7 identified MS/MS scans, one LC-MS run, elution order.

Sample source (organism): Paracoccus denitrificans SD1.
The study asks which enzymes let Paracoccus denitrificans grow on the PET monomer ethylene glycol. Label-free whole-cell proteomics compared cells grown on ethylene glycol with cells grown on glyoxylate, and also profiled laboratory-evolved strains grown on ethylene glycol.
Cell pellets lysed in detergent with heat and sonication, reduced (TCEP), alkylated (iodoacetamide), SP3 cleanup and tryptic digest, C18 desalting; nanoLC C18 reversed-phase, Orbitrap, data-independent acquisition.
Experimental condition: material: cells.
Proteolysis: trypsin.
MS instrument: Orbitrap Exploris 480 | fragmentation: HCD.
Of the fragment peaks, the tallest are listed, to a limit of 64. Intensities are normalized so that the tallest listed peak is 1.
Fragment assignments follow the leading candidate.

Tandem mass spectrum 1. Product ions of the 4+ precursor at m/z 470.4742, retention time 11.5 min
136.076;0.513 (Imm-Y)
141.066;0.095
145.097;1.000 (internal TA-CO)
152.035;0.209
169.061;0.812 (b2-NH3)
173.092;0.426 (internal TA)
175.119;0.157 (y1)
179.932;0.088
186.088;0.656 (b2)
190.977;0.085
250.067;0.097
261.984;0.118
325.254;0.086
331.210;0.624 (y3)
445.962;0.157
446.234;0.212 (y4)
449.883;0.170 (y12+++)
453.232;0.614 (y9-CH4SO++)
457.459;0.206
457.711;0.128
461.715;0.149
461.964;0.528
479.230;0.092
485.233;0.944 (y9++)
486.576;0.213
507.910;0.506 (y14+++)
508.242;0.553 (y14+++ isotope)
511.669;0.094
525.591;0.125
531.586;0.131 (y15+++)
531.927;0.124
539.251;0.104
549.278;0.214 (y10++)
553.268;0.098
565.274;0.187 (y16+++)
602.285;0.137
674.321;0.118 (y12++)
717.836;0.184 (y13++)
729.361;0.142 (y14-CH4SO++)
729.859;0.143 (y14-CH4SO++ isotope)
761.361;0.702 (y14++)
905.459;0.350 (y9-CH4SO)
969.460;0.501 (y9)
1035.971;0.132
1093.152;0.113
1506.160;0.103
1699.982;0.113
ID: GQTASSSYKPAM(ox)AHN(deam)GVR, probability 95%
Bonds covered: 10 of 17; Taxon: Paracoccus denitrificans

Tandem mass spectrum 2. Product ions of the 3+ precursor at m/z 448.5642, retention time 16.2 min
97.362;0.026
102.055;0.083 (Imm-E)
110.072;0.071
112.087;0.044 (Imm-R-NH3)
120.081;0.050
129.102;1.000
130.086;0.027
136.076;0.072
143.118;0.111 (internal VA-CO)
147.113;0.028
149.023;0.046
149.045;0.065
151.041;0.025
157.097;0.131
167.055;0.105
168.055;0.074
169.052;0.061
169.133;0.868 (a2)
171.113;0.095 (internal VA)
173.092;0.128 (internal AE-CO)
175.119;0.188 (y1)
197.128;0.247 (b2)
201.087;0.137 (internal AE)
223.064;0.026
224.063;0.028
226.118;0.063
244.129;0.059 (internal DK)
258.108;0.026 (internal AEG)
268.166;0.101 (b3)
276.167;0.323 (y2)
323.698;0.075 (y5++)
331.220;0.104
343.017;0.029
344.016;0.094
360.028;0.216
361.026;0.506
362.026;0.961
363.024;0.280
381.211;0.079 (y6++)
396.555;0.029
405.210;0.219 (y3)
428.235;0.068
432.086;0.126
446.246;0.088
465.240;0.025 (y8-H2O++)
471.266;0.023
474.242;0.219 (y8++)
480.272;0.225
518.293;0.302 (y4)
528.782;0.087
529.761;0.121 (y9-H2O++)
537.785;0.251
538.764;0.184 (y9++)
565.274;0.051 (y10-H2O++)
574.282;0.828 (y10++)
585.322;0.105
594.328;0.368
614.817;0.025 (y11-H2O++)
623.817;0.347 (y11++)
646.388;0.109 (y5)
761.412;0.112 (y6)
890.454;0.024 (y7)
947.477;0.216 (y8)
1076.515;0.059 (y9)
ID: PVAEGEDKLETR, probability 99%
Bonds covered: 11 of 11; Taxon: Paracoccus denitrificans

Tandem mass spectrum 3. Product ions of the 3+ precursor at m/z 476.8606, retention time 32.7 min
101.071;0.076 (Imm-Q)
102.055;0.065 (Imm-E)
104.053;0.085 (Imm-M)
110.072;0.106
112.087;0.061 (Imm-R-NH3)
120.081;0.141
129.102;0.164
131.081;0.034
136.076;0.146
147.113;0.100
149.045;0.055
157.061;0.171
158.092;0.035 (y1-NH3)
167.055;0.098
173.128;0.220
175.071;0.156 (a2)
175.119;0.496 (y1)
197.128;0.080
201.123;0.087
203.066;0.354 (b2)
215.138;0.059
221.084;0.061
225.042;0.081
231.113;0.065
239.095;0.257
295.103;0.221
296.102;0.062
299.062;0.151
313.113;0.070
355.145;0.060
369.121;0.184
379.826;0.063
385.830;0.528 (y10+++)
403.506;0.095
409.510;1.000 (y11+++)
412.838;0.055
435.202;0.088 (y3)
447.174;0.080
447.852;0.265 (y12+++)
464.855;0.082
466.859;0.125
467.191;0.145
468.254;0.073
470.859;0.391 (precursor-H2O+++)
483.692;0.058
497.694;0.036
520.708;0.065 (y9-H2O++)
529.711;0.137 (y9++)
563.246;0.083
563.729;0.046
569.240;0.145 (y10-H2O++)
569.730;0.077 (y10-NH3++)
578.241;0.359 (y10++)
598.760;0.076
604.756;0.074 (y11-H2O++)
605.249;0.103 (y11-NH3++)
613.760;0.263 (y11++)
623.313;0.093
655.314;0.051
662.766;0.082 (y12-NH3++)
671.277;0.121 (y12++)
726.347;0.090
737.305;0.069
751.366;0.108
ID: SDAPSAAVQEMER, carrying a calcium ion in place of two protons (+37.947 Da) at an undetermined site, probability 90%
Taxon: Paracoccus denitrificans

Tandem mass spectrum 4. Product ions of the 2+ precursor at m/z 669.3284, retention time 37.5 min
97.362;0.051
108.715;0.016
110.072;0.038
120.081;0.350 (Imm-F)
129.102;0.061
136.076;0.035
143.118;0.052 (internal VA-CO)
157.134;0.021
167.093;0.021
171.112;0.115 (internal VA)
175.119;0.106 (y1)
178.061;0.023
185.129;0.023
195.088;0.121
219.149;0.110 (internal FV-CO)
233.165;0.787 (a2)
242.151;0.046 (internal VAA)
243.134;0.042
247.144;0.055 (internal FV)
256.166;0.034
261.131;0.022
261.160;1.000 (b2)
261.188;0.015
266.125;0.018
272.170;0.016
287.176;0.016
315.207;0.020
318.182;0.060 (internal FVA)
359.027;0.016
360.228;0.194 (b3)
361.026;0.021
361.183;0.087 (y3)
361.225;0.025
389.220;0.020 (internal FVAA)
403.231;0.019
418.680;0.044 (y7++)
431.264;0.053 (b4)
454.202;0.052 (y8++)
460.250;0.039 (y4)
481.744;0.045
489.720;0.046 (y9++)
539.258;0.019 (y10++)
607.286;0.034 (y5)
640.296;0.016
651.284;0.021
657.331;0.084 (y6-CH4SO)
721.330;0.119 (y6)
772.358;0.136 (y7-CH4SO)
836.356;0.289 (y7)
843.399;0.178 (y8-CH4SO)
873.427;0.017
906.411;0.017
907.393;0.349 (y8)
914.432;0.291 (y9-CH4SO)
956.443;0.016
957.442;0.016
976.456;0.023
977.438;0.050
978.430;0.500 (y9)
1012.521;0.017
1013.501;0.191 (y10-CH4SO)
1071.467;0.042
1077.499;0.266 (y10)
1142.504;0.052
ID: LFVAAN(deam)NM(ox)VGER, probability 95%
Bonds covered: 9 of 11; Taxon: Paracoccus denitrificans

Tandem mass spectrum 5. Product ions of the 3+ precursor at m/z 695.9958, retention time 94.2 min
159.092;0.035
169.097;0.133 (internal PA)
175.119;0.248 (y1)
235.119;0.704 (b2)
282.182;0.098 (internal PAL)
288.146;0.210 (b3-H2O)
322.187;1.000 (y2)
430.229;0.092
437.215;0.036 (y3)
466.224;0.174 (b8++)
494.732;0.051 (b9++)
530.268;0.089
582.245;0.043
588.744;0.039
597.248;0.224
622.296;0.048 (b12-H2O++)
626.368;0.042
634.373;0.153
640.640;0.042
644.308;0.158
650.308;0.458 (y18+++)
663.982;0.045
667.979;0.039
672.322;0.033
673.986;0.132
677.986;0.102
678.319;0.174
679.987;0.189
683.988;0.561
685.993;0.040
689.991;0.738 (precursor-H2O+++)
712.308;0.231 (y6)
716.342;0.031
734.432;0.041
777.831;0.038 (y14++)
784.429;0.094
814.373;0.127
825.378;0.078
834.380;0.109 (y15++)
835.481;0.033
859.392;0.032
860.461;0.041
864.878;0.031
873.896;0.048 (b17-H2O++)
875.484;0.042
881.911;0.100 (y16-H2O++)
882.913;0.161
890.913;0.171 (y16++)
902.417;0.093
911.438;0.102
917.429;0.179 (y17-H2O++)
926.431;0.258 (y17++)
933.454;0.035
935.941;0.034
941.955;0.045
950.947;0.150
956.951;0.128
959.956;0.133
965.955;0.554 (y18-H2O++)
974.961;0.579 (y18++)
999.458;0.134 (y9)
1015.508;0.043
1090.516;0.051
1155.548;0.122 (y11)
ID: HPALLFVDGVSSIGSMDFR and a calcium ion in place of two protons (+37.947 Da), position not fixed by the fragments, probability 90%
Taxon: Paracoccus denitrificans

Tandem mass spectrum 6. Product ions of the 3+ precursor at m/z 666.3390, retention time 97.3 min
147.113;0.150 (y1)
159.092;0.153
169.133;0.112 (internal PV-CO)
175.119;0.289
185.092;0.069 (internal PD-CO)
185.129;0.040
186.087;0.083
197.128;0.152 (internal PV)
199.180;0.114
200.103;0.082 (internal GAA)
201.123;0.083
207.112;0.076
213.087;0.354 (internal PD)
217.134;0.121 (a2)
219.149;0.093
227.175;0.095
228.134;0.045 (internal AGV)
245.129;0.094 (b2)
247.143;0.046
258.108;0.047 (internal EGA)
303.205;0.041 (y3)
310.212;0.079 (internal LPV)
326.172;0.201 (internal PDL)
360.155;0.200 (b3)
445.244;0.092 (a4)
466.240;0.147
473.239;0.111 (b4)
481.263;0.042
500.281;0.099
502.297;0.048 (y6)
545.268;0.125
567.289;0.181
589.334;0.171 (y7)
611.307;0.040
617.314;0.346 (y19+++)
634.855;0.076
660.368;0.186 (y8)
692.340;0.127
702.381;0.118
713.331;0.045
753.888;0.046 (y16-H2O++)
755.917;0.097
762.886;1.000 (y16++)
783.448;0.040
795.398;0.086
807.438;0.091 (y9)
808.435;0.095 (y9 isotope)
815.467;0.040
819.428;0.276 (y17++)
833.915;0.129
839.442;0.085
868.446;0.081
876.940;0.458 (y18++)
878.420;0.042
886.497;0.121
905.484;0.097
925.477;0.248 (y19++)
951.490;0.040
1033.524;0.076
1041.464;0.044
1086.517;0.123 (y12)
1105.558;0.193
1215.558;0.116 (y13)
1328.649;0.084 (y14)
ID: FPDLPVIEGAEFASGAAGVK and a sodium ion in place of a proton (+21.982 Da), position not fixed by the fragments, probability 90%
Taxon: Paracoccus denitrificans

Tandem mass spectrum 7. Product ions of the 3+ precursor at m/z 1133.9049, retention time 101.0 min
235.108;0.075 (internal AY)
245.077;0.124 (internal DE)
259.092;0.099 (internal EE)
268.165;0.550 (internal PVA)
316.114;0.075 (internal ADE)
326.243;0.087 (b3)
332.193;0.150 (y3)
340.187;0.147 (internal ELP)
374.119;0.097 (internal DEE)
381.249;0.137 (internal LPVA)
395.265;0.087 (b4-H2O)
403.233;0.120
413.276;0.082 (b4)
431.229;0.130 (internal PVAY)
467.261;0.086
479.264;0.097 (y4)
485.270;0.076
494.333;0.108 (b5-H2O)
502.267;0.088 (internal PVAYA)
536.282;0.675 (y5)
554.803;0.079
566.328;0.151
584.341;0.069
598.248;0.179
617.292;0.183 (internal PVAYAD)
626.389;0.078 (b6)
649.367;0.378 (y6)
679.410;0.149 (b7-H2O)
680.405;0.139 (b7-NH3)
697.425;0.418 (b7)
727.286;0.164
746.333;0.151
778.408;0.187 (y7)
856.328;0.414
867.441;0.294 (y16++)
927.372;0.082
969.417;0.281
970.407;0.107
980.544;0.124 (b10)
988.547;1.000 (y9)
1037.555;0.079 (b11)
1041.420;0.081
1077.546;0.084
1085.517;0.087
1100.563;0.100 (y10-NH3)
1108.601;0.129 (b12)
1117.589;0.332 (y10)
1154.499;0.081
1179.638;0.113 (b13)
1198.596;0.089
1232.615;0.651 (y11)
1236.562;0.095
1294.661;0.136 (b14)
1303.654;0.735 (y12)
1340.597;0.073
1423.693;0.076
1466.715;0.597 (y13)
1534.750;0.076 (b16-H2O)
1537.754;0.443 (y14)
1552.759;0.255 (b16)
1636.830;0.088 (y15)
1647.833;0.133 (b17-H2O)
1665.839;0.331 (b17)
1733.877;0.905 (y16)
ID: LVLSVNAPDAGAADEELPVAYADEPLEIGFNAK picked at isotope +1, probability 99%
Bonds covered: 23 of 32; Taxon: Paracoccus denitrificans